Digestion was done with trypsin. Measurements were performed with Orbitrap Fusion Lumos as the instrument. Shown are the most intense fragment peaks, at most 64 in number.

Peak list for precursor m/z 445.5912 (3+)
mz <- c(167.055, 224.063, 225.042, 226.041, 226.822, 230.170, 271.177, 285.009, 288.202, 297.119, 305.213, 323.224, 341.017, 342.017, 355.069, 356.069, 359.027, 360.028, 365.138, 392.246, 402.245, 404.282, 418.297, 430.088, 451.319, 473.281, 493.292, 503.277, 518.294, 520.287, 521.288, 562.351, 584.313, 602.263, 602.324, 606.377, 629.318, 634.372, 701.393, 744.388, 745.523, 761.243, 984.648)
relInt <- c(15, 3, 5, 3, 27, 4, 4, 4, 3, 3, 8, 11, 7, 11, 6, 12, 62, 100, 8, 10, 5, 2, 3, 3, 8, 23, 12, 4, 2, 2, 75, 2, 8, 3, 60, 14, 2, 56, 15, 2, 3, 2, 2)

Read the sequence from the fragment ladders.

A neutral mass of 1333.752 Da follows from the precursor at m/z 445.5912 with charge 3+.

Start at 19.018 (water plus a proton) and follow the y series from the C-terminus:
y2 288.202: +269.184 = perhaps L/I + R (order unknown)
y3 402.245: +114.043 = N
y4 473.281: +71.036 = A
y5 602.324: +129.043 = E
y6 701.393: +99.069 = V
Gap between the last y ion and the whole peptide (MH+): 633.37 = a gap (residues unknown)

Take a proton (1.007) as the start and read the b series from the N-terminus:
b1 392.246: +391.239 = S with the terminal +304.21
b2 521.288: +129.042 = E
b3 634.372: +113.084 = L/I

Putting the steps together: [+304.2071]-SELVEAN<gap 269.184>. This is not a full sequence. Any L could be I.

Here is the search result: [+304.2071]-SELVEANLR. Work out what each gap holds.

269.184 Da is LR, whose residues add up to 269.185.
The whole peptide comes to 1333.753 Da, against 1333.752 measured.

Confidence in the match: firm, 99%
What each peak is:
y(2)-17	271.177
y(2)	288.202
intact tag	305.213
b(1)	392.246
y(3)	402.245
y(4)	473.281
a(2)	493.292
b(2)-18	503.277
b(2)	521.288
y(5)-18	584.313
y(5)	602.324
a(3)	606.377
b(3)	634.372
y(6)	701.393